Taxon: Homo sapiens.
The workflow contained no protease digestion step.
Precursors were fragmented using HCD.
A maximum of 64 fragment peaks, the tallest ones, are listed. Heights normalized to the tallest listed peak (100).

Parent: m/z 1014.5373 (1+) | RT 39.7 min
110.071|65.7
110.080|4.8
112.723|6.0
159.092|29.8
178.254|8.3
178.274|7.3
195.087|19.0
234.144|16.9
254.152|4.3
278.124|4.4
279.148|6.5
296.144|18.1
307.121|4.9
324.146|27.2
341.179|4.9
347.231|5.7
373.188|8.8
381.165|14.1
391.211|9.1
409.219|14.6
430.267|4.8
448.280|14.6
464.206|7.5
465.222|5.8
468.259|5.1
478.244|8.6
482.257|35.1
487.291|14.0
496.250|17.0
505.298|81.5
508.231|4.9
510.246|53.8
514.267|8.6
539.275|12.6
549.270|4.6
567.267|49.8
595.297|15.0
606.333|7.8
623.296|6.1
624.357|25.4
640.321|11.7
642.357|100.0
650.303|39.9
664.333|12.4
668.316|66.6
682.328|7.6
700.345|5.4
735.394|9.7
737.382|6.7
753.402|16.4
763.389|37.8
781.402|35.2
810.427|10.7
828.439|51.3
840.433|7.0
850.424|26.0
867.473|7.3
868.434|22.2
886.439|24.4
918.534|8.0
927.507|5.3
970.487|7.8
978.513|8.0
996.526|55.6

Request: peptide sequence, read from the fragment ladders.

Charge 1+ and m/z 1014.5373 put the neutral mass of the precursor at 1013.530 Da.

y series, read from the C-terminus, starting from water plus a proton (19.018):
y2 234.144: +215.126 = a gap that fits K + S (order open)
y3 347.231: +113.087 = L/I
y4 448.280: +101.049 = T
y5 505.298: +57.018 = G
y6 642.357: +137.059 = H
y7 828.439: +186.082 = W
y8 927.507: +99.068 = V
Step from the final y ion to the whole peptide (MH+): 87.03 = S

From the N-terminus, the b series, with one proton (1.007) as its origin:
b(n) 373.188: +372.181 = a stretch of undetermined residues
b(n) 510.246: +137.058 = H
b(n) 567.267: +57.021 = G
b(n) 668.316: +101.049 = T
b(n) 781.402: +113.086 = L/I
b(n) 868.434: +87.032 = S
How far from the last b ion to MH+ minus water? 128.09 = K

With a calculated mass of 1013.529 Da, SVWHGTLSK is the matched peptide. The masses do not tell L from I, so that choice is not read from the ladders.

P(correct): 0.99
Assigned peaks: {"110.071": "imm. H", "159.092": "imm. W", "195.087": "int HG", "234.144": "y2", "324.146": "int WH", "347.231": "y3", "373.188": "b3", "381.165": "int WHG", "409.219": "int HGTL", "430.267": "y4-18", "448.280": "y4", "487.291": "y5-18", "505.298": "y5", "510.246": "b4", "539.275": "a5", "567.267": "b5", "640.321": "a6", "642.357": "y6", "650.303": "b6-18", "668.316": "b6", "753.402": "a7", "763.389": "b7-18", "781.402": "b7", "810.427": "y7-18", "828.439": "y7", "840.433": "a8", "850.424": "b8-18", "868.434": "b8", "927.507": "y8", "996.526": "prec-18"}